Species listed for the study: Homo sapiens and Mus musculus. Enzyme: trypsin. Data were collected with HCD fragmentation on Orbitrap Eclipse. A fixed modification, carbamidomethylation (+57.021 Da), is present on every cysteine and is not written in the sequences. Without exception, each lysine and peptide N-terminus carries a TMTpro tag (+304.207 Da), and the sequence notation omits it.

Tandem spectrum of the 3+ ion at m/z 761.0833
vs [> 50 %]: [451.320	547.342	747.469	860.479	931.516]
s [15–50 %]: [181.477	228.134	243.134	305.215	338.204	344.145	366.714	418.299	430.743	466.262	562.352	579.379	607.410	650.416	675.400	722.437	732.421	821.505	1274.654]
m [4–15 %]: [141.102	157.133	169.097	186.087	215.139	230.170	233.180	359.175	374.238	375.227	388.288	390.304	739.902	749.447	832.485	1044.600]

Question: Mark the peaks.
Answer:
141.102,int. PA-CO
169.097,int. PA
186.087,int. QG
305.215,whole tag
344.145,int. IDD
374.238,y4²⁺
390.304,a1
418.299,b1
451.320,y1
547.342,b2
562.352,y2-NH3
579.379,y2
650.416,y3
675.400,b3
732.421,b4
747.469,y4
832.485,a5
860.479,b5
931.516,b6
1044.600,b7
1274.654,b9

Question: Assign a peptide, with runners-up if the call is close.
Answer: LEQGQAIDDLM[Oxidation]PAQK
Posterior probability: 0.99

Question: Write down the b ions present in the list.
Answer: b1, b2, b3, b4, b5, b6, b7 and b9.

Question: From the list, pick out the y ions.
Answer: y1, y2, y3 and y4.